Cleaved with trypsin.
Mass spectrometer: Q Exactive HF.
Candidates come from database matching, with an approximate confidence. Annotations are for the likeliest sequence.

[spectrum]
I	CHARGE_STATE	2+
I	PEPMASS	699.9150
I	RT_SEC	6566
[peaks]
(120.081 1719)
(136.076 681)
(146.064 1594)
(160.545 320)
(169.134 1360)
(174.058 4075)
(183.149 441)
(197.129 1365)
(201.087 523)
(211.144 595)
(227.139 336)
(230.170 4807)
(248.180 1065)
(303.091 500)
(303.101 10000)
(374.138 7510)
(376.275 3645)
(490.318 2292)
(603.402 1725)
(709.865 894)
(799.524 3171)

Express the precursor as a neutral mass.
It is 1397.815 Da, since (m/z − 1.00728) × 2 gives that value.

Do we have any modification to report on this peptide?
Yes, this peptide carries acetylation on the N-terminus and a TMT 6/10/11-plex tag on K10.

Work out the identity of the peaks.
376.275 = y1 +K(+229.16); 490.318 = y2 +N; 603.402 = y3 +I; 799.524 = y5 +PV; 174.058 = b1 +(+42.01)-M; 303.101 = b2 +E; 374.138 = b3 +A; 146.064 = a1; 169.134 = internal-PV-CO; 183.149 = internal-IP-CO; 197.129 = internal-PV; 201.087 = internal-EA; 211.144 = internal-IP; 230.170 = cleaved tag

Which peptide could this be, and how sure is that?
1) (+42.01)-MEALIPVINK(+229.16) 99%

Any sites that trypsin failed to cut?
None.

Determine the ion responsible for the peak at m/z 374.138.
Identity of m/z 374.138: b3 - the first 3 residues (MEA), charge 1+.

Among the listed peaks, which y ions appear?
y1, y2, y3 and y5.

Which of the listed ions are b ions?
b1, b2 and b3.